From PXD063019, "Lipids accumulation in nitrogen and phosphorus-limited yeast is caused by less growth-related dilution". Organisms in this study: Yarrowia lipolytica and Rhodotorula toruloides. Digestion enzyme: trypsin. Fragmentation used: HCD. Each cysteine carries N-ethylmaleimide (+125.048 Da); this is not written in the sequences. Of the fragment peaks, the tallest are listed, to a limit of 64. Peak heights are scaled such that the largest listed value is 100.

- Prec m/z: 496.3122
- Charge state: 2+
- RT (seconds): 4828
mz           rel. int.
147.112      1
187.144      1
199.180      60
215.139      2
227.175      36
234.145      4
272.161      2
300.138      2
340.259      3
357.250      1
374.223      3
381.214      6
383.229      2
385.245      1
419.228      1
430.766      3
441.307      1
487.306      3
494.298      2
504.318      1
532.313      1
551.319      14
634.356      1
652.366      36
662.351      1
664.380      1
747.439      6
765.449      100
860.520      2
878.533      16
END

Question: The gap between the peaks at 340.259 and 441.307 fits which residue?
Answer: The step is 101.048; threonine (T) has residue mass 101.048 and matches it.

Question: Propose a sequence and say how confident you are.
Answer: LLLTGLFSK - confident, 99%

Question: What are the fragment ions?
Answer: 147.112 = y1, 187.144 = int LT-CO, 199.180 = a2, 215.139 = int LT, 227.175 = b2, 234.145 = y2, 272.161 = int LTG, 340.259 = b3, 374.223 = y7-H2O^2+, 381.214 = y3, 383.229 = y7^2+, 385.245 = int LLTG, 419.228 = int TGLF, 430.766 = y8-H2O^2+, 441.307 = b4, 487.306 = prec-H2O^2+, 494.298 = y4, 551.319 = y5, 634.356 = y6-H2O, 652.366 = y6, 747.439 = y7-H2O, 765.449 = y7, 860.520 = y8-H2O, 878.533 = y8